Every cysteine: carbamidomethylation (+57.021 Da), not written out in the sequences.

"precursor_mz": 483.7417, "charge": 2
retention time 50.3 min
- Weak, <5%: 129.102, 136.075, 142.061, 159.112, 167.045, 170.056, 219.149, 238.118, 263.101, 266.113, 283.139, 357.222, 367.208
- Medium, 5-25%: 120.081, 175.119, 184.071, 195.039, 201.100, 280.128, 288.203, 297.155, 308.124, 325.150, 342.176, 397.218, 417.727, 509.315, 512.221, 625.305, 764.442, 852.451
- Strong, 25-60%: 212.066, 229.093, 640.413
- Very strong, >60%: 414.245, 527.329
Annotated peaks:
- 175.119: y1
- 201.100: a2
- 212.066: b2-NH3
- 229.093: b2
- 288.203: y2
- 325.150: b3-NH3
- 342.176: b3
- 357.222: y3-H3PO4
- 414.245: y4-H3PO4
- 512.221: y4
- 527.329: y5-H3PO4
- 625.305: y5
- 640.413: y6-H3PO4
Proposed peptides:
1) NNLLGS[+79.9663]LR (confidence 0.99)
Monoisotopic mass: 965.4695 Da
Mass error: -0.7 ppm
Explained intensity: 75%
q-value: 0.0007
Source protein: Triacylglycerol hydrolase DDHD2 (DDHD2, O94830)
Position in protein: 588-595
Species: Homo sapiens
Measured neutral mass: 965.469 Da
Order not fixed by the main ion series: G5-S6

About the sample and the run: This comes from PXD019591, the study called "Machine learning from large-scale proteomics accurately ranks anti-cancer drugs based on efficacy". The sample was obtained from Homo sapiens. Conditions of this sample: material: cancer cell line. Proteins were digested with trypsin. Spectra from Q Exactive Plus.